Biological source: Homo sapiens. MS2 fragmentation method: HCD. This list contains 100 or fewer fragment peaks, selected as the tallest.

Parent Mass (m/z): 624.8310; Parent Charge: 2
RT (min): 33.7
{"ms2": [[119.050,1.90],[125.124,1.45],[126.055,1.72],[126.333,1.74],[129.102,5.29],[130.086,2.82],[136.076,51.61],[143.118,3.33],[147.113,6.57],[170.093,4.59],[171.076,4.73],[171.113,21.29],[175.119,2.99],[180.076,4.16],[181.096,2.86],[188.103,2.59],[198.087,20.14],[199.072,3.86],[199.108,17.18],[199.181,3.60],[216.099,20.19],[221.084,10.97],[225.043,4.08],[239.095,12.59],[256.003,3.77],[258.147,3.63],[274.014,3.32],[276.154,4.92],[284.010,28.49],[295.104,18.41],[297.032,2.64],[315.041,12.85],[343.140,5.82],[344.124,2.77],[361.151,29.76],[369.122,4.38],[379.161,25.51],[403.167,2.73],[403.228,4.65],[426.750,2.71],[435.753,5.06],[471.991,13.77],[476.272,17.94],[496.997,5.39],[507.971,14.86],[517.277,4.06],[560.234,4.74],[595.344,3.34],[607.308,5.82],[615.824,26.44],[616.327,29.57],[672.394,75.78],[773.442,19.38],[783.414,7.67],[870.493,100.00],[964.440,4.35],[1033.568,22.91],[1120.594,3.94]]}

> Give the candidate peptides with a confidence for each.
QSYPTPVTVEK
ID confidence: 99%

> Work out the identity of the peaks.
147.11 (y(1)); 276.15 (y(2)); 476.27 (y(4)); 672.39 (y(6)); 773.44 (y(7)); 870.49 (y(8)); 435.75 (y(8)^2); 1033.57 (y(9)); 517.28 (y(9)^2); 1120.59 (y(10)); 216.10 (b(2)); 379.16 (b(3)); 129.10 (y(1)-H2O); 130.09 (y(1)-NH3); 258.15 (y(2)-H2O); 426.75 (y(8)-H2O^2); 198.09 (b(2)-H2O); 199.07 (b(2)-NH3); 361.15 (b(3)-H2O); 560.23 (b(5)-NH3); 188.10 (a(2)); 615.82 (prec-H2O^2); 171.11 (int PT-CO); 181.10 (int PT-H2O); 199.11 (int PT); 595.34 (int PTPVTV); 136.08 (Y immonium); 616.33 (prec-H2O^2 13C)

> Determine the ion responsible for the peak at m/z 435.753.
m/z 435.753 represents y(8)^2, namely the last 8 residues (PTPVTVEK), charge 2+.

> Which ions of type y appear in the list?
y1, y2, y4, y6, y7, y8, y9 and y10.